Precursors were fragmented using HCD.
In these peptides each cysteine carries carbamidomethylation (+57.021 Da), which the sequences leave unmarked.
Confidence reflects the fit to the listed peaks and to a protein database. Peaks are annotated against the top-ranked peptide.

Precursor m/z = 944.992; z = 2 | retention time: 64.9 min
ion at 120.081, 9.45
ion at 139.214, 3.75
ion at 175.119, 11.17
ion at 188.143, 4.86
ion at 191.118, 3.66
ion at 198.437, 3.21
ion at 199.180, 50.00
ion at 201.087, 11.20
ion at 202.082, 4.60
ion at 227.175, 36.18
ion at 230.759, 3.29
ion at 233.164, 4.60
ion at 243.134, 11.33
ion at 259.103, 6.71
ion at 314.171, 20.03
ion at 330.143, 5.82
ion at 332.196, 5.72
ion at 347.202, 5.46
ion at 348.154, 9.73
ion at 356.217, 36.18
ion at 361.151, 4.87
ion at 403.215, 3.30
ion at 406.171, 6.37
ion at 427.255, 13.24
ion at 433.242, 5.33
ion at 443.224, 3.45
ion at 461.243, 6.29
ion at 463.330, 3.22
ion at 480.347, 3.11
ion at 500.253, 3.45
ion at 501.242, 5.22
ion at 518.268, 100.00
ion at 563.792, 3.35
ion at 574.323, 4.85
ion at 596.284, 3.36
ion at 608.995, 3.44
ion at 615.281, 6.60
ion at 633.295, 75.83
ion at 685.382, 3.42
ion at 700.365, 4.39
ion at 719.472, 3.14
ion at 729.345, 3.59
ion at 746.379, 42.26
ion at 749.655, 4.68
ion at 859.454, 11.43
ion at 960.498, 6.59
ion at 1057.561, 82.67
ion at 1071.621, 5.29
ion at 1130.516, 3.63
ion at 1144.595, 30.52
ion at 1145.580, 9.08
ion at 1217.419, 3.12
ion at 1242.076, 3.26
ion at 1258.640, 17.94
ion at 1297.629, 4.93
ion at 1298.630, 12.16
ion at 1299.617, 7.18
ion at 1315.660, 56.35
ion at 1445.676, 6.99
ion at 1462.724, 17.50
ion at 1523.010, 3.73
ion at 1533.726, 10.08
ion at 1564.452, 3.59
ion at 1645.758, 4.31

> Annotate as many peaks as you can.
m/z 120.081: imm(F)
m/z 175.119: y1
m/z 199.180: a2
m/z 201.087: int(EA)
m/z 202.082: int(NS)
m/z 227.175: b2
m/z 243.134: int(LE)
m/z 259.103: int(GNS)
m/z 314.171: int(LEA)
m/z 330.143: int(EAF-H2O)
m/z 347.202: y3
m/z 348.154: int(EAF)
m/z 356.217: b3
m/z 406.171: int(FGNS)
m/z 427.255: b4
m/z 461.243: y4
m/z 500.253: y5-H2O
m/z 501.242: y5-NH3
m/z 518.268: y5
m/z 563.792: y11-H2O++
m/z 574.323: b5
m/z 615.281: y6-H2O
m/z 633.295: y6
m/z 729.345: y7-NH3
m/z 746.379: y7
m/z 859.454: y8
m/z 1057.561: y10
m/z 1144.595: y11
m/z 1258.640: y12
m/z 1298.630: y13-NH3
m/z 1315.660: y13
m/z 1462.724: y14

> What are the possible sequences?
LLEAFGNSPTIIN[+0.9840]GNATR 99%

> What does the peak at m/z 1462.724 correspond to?
m/z 1462.724 corresponds to y14, i.e. the last 14 residues (FGNSPTIINGNATR), charge 1+.